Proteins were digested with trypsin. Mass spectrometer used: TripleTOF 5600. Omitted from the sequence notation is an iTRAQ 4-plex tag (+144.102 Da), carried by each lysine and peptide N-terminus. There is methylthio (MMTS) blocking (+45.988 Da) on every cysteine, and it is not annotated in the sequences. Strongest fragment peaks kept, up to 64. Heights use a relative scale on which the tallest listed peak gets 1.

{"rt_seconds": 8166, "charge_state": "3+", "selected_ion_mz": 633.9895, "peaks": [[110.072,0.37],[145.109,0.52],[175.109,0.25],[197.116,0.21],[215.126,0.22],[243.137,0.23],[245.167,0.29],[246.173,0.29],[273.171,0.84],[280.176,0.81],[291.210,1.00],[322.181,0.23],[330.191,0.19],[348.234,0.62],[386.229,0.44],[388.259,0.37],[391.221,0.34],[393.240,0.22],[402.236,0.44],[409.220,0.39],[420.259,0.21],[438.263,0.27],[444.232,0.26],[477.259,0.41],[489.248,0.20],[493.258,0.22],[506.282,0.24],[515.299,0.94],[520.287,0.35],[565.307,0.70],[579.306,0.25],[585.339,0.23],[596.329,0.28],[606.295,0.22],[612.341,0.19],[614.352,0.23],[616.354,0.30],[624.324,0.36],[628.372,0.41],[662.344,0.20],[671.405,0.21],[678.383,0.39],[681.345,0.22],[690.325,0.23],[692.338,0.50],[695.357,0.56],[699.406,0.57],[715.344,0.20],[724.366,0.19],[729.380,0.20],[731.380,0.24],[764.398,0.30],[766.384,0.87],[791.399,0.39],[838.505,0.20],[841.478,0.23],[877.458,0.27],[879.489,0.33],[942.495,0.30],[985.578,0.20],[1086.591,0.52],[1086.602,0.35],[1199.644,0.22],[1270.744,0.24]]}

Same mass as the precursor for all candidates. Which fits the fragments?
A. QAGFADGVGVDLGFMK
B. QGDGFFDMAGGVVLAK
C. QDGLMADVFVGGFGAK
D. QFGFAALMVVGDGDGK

D = QFGFAALMVVGDGDGK. Matched b and y ions by option: 3 for A, 3 for B, 2 for C and 10 for D.

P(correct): 99%
Ions assigned:
  291.210 y(1)
  348.234 y(2)
  520.287 y(4)
  692.338 y(6)
  791.399 y(7)
  273.171 b(1)
  477.259 b(3)
  624.324 b(4)
  695.357 b(5)
  879.489 b(7)
  596.329 a(4)
  145.109 whole tag